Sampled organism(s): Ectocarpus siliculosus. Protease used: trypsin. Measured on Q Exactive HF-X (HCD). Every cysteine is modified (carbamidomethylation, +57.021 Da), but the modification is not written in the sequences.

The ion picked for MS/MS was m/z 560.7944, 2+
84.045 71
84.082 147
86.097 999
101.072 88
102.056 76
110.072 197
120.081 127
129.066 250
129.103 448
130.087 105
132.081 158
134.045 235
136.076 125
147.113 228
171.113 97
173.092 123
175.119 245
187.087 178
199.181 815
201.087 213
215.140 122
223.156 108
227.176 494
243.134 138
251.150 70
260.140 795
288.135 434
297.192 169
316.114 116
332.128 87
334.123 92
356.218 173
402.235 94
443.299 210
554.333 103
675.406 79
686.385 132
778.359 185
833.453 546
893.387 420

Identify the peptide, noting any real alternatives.
* TWFDQPAKK, probability 99%

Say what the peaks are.
a2 at 260.140; y7 at 833.453; y1-H2O at 129.103; b2 at 288.135; y1 at 147.113; y4 at 443.299; PAK internal at 297.192; immonium K-NH3 at 84.082; y6 at 686.385; immonium F at 120.081; y1-NH3 at 130.087; y5-NH3 at 554.333; immonium Q at 101.072; immonium Q-NH3 at 84.045

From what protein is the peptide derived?
60S ribosomal protein L13 (Esi_0084_0036, D7G7K6), residues 23 to 31.

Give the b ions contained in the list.
b2.